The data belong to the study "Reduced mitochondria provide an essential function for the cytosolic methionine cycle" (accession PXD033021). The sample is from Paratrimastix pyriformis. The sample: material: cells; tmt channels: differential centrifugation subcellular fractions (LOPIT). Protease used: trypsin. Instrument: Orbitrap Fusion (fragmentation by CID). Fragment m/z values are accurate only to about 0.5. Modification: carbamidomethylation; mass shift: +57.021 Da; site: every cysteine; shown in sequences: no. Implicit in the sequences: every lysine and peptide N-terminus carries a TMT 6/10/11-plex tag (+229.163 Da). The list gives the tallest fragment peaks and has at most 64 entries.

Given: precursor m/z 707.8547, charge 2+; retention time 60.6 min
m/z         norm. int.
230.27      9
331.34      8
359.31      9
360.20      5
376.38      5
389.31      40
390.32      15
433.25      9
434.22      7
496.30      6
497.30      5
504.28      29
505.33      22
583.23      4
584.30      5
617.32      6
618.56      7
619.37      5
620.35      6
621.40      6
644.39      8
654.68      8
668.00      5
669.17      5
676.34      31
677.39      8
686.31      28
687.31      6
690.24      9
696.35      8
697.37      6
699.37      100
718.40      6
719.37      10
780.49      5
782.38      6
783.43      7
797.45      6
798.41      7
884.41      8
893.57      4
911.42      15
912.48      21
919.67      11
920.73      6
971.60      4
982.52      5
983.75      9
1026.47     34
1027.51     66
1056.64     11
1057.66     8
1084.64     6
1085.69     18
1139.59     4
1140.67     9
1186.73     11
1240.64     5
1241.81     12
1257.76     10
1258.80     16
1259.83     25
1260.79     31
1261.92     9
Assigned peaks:
y3 +LTR	389.31
y9	1084.64
b1 +T	331.34
b5	782.38
b6 +E	911.42
b7 +D	1026.47
b8 +L	1139.59
b9 +T	1240.64
y7-H2O(2+)	433.25
b6-H2O	893.57
y4 or a3	504.28
Suggested sequence: TNSSYEDLTR
ID confidence: confident
PTMs: only the fixed ones; Molecular formula: C56[13C]4H96N15[15N]O23; Calculated monoisotopic mass: 1413.6939 Da; Mass error: +0.7 ppm; Intensity explained: 19%; Peptide ends: one end was not made by the enzyme; Residues whose order the peaks leave open: N2-Y5